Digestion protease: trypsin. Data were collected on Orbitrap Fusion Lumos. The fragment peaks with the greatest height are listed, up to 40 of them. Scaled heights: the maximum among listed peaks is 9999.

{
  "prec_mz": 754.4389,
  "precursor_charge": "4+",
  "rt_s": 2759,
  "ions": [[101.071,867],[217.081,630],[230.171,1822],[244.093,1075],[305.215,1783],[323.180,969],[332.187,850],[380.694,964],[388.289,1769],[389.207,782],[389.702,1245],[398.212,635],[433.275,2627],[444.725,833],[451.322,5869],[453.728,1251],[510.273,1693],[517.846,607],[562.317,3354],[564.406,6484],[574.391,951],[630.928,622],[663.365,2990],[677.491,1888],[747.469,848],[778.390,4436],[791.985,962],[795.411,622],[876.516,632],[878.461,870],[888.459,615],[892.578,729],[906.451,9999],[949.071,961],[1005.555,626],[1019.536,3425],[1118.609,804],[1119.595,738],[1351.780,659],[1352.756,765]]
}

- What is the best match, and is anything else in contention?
  [+304.2071]-QETDQLVSNLK[+304.2071]EENTLLK[+304.2071] (0.99)

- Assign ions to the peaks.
  101.071 → imm. Q
217.081 → int(TD)
244.093 → int(DQ)
305.215 → tag ion
433.275 → b1
451.322 → y1
562.317 → b2
564.406 → y2
663.365 → b3
677.491 → y3
747.469 → int(SNLK[+304.2071])
778.390 → b4
791.985 → y8++
878.461 → a5
892.578 → y5
906.451 → b5
949.071 → y11++
1019.536 → b6
1118.609 → b7

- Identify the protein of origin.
  Unconventional myosin-Va (Myo5a, Q99104), residues 1018 to 1035.

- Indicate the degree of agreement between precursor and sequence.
  +4.9 ppm, based on a calculated m/z of 754.4352.

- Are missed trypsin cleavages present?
  The sequence shows 1: after K11.